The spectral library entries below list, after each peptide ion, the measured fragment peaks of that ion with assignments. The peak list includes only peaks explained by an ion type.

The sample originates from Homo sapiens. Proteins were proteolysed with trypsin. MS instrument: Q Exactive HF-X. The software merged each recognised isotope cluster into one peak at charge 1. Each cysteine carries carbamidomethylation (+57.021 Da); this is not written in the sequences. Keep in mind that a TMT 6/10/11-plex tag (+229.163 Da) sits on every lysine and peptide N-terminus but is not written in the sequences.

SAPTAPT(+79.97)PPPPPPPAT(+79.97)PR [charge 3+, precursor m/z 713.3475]
{175.119, 44} "y(1)+", {195.113, 23} "int PP", {230.171, 87} "intact tag", {272.173, 100} "y(2)+", {317.203, 15} "b(1)+", {388.240, 41} "b(2)+",
{568.331, 17} "b(4)-H2O+", {586.341, 35} "b(4)+", {629.384, 26} "a(5)+", {639.369, 19} "b(5)-H2O+", {657.379, 83} "b(5)+", {717.406, 36} "y(7)-H3PO4+",
{814.460, 48} "y(8)-H3PO4+", {815.383, 15} "y(7)+", {837.470, 43} "b(7)-H3PO4+", {911.513, 26} "y(9)-H3PO4+", {912.437, 15} "y(8)+", {934.522, 19} "b(8)-H3PO4+",
{1008.566, 28} "y(10)-H3PO4+"
Match probability: 99%